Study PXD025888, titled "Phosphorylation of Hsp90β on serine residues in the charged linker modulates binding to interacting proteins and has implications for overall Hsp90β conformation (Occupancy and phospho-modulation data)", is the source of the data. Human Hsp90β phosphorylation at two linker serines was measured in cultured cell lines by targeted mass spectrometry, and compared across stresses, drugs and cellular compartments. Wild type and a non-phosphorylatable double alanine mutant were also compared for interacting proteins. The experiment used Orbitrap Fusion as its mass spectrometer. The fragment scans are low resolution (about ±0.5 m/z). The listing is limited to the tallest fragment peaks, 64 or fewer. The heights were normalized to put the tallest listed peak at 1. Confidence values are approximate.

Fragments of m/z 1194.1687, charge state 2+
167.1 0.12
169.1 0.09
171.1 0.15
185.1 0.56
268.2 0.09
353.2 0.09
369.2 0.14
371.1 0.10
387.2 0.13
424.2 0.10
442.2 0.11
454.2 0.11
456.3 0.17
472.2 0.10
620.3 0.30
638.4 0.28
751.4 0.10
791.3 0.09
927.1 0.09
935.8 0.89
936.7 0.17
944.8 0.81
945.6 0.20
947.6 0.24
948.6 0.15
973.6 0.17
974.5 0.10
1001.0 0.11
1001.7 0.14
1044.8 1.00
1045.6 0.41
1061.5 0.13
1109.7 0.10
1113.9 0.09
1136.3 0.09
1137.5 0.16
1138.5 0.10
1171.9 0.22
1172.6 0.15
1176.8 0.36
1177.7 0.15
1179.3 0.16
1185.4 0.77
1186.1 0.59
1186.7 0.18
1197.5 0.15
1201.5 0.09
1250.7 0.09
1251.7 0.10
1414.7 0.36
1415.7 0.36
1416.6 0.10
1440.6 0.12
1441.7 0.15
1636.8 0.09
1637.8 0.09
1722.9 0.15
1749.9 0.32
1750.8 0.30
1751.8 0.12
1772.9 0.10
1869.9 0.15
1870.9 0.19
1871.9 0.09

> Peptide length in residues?
22 residues.

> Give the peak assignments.
167.1 y1-H2O; 171.1 b2; 185.1 y1; 353.2 y3-H2O; 369.2 b4-H2O; 371.1 y3; 387.2 b4; 424.2 y4-H2O; 442.2 y4; 472.2 a5; 620.3 y6-H2O; 638.4 y6; 751.4 y7; 791.3 y14++; 935.8 y17-H2O++; 944.8 y17++; 947.6 y9; 948.6 y9 isotope; 973.6 b9; 974.5 b9 isotope; 1001.0 y18++; 1044.8 y19++; 1061.5 y10; 1185.4 prec-H2O++; 1186.1 prec-NH3++; 1414.7 y13; 1415.7 y13 isotope; 1440.6 b13; 1636.8 b15; 1637.8 b15 isotope; 1749.9 b16; 1750.8 b16 isotope

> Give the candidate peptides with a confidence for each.
GLESLPPLR(+10.01)PQQNPVLPVAGER(+10.01) (0.99)